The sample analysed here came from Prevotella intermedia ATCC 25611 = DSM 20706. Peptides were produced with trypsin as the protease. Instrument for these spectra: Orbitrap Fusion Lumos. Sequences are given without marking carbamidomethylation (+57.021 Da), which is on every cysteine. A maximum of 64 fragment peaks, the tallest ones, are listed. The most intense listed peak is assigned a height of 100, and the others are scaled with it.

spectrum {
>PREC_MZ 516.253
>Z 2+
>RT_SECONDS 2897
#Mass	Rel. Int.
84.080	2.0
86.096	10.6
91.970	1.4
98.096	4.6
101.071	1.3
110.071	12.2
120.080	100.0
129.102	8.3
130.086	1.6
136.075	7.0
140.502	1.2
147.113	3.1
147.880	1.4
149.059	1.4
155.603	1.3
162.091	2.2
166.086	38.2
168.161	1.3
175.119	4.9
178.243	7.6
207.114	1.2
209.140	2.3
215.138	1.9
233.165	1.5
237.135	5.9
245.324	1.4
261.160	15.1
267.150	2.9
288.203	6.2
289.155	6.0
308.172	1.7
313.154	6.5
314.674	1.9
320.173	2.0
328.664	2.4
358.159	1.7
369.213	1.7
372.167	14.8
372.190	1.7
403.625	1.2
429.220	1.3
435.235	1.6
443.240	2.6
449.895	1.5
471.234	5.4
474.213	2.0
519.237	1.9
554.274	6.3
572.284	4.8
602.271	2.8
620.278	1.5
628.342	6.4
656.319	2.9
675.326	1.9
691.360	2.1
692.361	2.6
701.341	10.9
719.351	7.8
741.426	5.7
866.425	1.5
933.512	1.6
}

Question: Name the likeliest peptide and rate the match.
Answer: YAHVTFFF [confident]

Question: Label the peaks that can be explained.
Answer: immonium F 120.080; y1+ 166.086; b3+ 372.167; immonium H 110.071; b6-H2O+ 701.341; b6+ 719.351; immonium Y 136.075; y2+ 313.154; b5-H2O+ 554.274; HV internal 237.135; b4+ 471.234; b5+ 572.284; a4+ 443.240; HV-CO internal 209.140; a6+ 691.360; AHV internal 308.172; b7+ 866.425; a2+ 207.114